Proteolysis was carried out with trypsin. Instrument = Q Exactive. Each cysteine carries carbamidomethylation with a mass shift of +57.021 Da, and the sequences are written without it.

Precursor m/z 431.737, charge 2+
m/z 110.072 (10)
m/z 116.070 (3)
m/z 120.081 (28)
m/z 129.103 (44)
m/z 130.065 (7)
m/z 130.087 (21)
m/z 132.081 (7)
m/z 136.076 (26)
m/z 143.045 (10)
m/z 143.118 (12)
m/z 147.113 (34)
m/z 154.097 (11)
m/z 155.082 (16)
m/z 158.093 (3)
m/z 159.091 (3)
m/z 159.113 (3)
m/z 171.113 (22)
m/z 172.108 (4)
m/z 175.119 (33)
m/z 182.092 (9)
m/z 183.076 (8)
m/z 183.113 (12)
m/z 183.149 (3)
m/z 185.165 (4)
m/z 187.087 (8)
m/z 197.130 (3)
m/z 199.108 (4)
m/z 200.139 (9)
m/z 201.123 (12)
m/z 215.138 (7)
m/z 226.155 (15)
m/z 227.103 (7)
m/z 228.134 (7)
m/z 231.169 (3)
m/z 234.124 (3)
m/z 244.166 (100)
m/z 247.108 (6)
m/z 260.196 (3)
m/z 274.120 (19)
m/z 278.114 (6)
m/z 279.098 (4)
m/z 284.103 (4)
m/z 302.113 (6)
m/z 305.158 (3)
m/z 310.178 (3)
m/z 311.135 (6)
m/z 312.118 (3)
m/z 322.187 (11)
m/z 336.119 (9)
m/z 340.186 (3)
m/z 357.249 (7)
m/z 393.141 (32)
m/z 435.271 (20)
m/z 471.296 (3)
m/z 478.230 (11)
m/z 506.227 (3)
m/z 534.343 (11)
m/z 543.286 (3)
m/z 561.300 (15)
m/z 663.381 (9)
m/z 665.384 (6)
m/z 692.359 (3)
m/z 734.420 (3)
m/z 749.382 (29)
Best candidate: IGGYDIPK - 99%
Theoretical neutral mass: 861.4596 Da
Backbone bonds with an ion: 6 of 7
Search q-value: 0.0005
Measured neutral mass: 861.459 Da
Peaks accounted for:
| m/z | ion |
|---|---|
| 244.166 | y2 |
| 129.103 | y1-H2O |
| 147.113 | y1 |
| 393.141 | internal GGYD |
| 749.382 | y7 |
| 136.076 | immonium Y |
| 171.113 | b2 |
| 130.087 | y1-NH3 |
| 226.155 | y2-H2O |
| 143.118 | a2 |
| 478.230 | a5 |
| 200.139 | a3 |
| 336.119 | internal GYD |
| 228.134 | b3 |
| 357.249 | y3 |
| 278.114 | internal GGY |
| 506.227 | b5 |
| 692.359 | y6 |